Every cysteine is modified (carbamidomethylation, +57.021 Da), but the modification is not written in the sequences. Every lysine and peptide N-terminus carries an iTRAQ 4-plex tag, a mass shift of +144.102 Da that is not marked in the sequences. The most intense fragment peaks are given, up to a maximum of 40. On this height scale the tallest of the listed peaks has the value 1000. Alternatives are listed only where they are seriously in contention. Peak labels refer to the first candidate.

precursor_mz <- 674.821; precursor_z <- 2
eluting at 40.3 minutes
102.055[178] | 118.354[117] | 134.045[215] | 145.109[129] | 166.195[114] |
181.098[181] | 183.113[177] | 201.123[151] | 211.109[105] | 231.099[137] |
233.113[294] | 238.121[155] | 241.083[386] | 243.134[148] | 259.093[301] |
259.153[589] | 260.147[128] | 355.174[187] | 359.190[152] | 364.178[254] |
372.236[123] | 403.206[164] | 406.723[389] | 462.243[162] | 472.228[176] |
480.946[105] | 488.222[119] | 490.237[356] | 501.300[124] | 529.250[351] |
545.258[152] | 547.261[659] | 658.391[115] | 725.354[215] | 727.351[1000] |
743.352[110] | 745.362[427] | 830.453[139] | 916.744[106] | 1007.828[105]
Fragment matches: 134.045 = y(1) +D, 233.113 = y(2) +V, 259.153 = b(2) +GG, 403.206 = b(4) +SG, 490.237 = b(5) +S, 547.261 = b(6) +G, 745.362 = b(8) +PT, 472.228 = b(5)-H2O, 529.250 = b(6)-H2O, 727.351 = b(8)-H2O, 462.243 = a(5), 231.099 = int(EE-CO), 241.083 = int(EE-H2O), 243.134 = int(IE), 259.093 = int(EE), 102.055 = imm. E, 145.109 = whole tag
Plausible peptides:
1) GGSGSGPTIEEVD | 0.99
Modifications: only the fixed ones
Share of listed intensity explained: 62%
Cleavages seen: 7 of 12
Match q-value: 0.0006
Measured neutral mass: 1347.627 Da
Order not fixed by the main ion series: G1-G2, S3-G4, P7-T8, I9-E11

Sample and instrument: Species: Homo sapiens. iTRAQ 4-plex labelled peptides from HCT116 clones, SCX fractionation, reversed-phase LC-MS/MS on LTQ Orbitrap Velos with HCD (and CID) fragmentation. Conditions of this sample: strain: HCT116; material: cells; health: colorectal cancer; itraq mix: metastatic clone (116, 117) vs non-metastatic parent clone (114, 115). The proteins underwent trypsin digestion. MS instrument: LTQ Orbitrap Velos.